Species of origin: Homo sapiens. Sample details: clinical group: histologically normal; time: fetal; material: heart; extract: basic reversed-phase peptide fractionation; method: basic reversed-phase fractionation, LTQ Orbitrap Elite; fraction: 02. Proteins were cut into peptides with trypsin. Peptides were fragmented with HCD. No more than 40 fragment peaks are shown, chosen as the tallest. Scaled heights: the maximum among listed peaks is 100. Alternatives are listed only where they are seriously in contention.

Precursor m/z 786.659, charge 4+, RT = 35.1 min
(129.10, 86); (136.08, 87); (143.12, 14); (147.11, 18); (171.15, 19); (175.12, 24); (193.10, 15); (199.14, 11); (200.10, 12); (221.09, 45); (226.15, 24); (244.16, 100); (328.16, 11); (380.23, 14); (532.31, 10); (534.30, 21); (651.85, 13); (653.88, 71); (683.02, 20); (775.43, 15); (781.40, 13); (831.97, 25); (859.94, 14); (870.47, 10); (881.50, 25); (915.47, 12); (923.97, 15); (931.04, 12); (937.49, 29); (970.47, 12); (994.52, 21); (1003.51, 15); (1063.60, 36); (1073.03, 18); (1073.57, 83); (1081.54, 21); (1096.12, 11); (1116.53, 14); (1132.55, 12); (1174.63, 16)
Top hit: YGISDEC[Carbamidomethyl]KSDKVVIQDPYRLPGPPGKPK
Match confidence: fairly confident, 90%
Could also be: n/a
Chemical formula: C140H223N37O43S
Share of listed intensity explained: 60%
Cleavages seen: 10 of 27
Protein's organism: Homo sapiens
Order not fixed by the main ion series: Y1-G2, S4-K8, S9-K11, Q15-D16, P17-K26
Matched peaks: 129.10 is y1-H2O, 136.08 is immonium Y, 147.11 is y1, 171.15 is int. VV-CO, 193.10 is a2, 199.14 is int. VV, 221.09 is b2, 226.15 is y2-H2O, 244.16 is y2, 380.23 is int. PPGK, 534.30 is int. PGPPGK, 653.88 is y12^2+, 775.43 is y14^2+, 831.97 is y15^2+, 881.50 is y16^2+, 931.04 is y17^2+, 937.49 is y25^3+, 1096.12 is y20^2+